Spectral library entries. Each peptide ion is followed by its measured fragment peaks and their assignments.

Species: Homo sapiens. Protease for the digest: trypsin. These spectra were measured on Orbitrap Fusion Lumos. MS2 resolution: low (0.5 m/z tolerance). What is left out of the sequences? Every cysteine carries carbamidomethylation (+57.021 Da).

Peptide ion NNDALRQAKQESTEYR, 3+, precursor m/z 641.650
• pic 201.0 intensité 129 (a2)
• pic 212.1 intensité 147
• pic 221.2 intensité 353
• pic 229.1 intensité 133
• pic 244.2 intensité 102
• pic 249.1 intensité 220
• pic 272.2 intensité 407
• pic 338.2 intensité 328 (y2)
• pic 422.3 intensité 124
• pic 454.5 intensité 96
• pic 521.2 intensité 160
• pic 527.3 intensité 101
• pic 547.4 intensité 172
• pic 561.3 intensité 132 (b10-H2O²⁺)
• pic 562.3 intensité 117
• pic 570.3 intensité 158 (b10²⁺)
• pic 576.0 intensité 146
• pic 597.1 intensité 123
• pic 598.1 intensité 99
• pic 603.6 intensité 192
• pic 604.4 intensité 117
• pic 607.2 intensité 192
• pic 610.4 intensité 158
• pic 621.3 intensité 250
• pic 624.2 intensité 195
• pic 626.0 intensité 301
• pic 630.2 intensité 178
• pic 631.1 intensité 119
• pic 633.2 intensité 485
• pic 635.0 intensité 236 (b11²⁺)
• pic 636.3 intensité 999
• pic 637.9 intensité 144
• pic 655.2 intensité 298 (y5)
• pic 656.2 intensité 143 (y5 13C)
• pic 662.2 intensité 105
• pic 668.3 intensité 105
• pic 684.0 intensité 111
• pic 699.0 intensité 110
• pic 700.3 intensité 106
• pic 745.8 intensité 175
• pic 755.2 intensité 301 (y12²⁺)
• pic 763.3 intensité 196
• pic 784.2 intensité 435 (y6)
• pic 785.2 intensité 252 (y6 13C)
• pic 786.1 intensité 121
• pic 790.9 intensité 503
• pic 793.8 intensité 132
• pic 834.3 intensité 215
• pic 835.3 intensité 102
• pic 840.1 intensité 126
• pic 848.3 intensité 739 (y14²⁺)
• pic 883.4 intensité 166 (b8)
• pic 896.5 intensité 149
• pic 905.1 intensité 200 (y15²⁺)
• pic 910.6 intensité 235
• pic 912.2 intensité 402 (y7)
• pic 913.5 intensité 344
• pic 963.3 intensité 235
• pic 995.5 intensité 95
• pic 1011.4 intensité 231 (b9)
• pic 1012.4 intensité 148 (b9 13C)
• pic 1034.4 intensité 356
• pic 1035.4 intensité 206
• pic 1040.5 intensité 118 (y8)
Probability: 0.99